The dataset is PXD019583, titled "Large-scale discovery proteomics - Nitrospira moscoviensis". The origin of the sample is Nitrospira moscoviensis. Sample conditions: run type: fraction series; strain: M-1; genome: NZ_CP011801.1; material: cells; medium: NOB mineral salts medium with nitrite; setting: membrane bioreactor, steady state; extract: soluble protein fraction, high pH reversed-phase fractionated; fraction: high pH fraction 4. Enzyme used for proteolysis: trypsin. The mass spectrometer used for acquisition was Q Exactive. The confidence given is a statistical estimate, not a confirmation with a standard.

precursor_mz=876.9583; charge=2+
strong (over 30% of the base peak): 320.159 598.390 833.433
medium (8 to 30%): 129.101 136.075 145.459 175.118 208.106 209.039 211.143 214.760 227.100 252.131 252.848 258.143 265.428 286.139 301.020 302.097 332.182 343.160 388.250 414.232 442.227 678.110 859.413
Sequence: GDLGVEMGPEAVPLLQK
Estimated confidence: 90%
Mods: none
Elemental formula: C77H129N19O25S
Calculated monoisotopic mass: 1751.9128 Da
Matched intensity: 39%
Bonds covered: 5 of 16
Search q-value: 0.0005
Neutral mass: 1751.902 Da
Peak assignments: 388.25 -> y3 +LQK | 598.39 -> y5 +PL | 286.14 -> b3 +GDL | 343.16 -> b4 +G | 442.23 -> b5 +V | 129.10 -> y1-H2O | 258.14 -> a3 | 414.23 -> a5